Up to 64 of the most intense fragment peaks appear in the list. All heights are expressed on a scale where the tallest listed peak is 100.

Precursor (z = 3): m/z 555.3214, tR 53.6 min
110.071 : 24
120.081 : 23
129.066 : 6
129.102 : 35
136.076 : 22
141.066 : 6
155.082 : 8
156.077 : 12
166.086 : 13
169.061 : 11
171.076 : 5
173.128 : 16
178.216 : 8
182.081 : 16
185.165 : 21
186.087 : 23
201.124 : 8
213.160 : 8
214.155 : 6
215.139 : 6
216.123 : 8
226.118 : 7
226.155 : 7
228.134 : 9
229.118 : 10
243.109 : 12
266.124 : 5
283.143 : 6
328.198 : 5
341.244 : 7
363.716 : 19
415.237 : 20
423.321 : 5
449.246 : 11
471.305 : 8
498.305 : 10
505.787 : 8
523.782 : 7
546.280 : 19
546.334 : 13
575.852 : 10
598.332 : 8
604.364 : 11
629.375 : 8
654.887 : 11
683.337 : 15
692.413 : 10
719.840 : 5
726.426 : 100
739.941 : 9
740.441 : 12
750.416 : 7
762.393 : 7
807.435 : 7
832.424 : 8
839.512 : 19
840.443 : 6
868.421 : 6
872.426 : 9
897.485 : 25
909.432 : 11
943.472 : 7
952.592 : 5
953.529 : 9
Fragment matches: y4 (471.31); y6 (629.38); y7 (726.43); y7^2 (363.72); y8 (839.51); y9 (952.59); y11^2 (575.85); y12^2 (604.36); y13^2 (654.89); y15^2 (739.94); b2 (186.09); b3 (243.11); y1-H2O (129.10); b2-NH3 (169.06); b9-H2O (807.44); b16-H2O^2 (750.42); y15^2 13C (740.44)
First choice: GQGLTGPTLLPGTPARK (prob. 99%)
Modified residues: none
Elemental formula: C73H126N22O22
Theoretical neutral mass: 1662.9417 Da
Mass error: +0.4 ppm
Backbone bonds with an ion: 10 of 16
From protein: Peroxisomal bifunctional enzyme (EHHADH, Q08426)
Residues: 536-552
Species: Homo sapiens
Observed mass: 1662.942 Da
Order not fixed by the main ion series: G1-Q2, P7-T8, G12-T13, P14-K17

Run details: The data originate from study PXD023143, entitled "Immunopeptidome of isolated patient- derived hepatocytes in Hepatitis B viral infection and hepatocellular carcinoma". The sample was prepared from Homo sapiens. Conditions of this sample: extract: HLA-I bound peptides (immunoprecipitation). These are peptides measured without any protease digest. Fragment spectra were generated by HCD and measured on Orbitrap Fusion Lumos.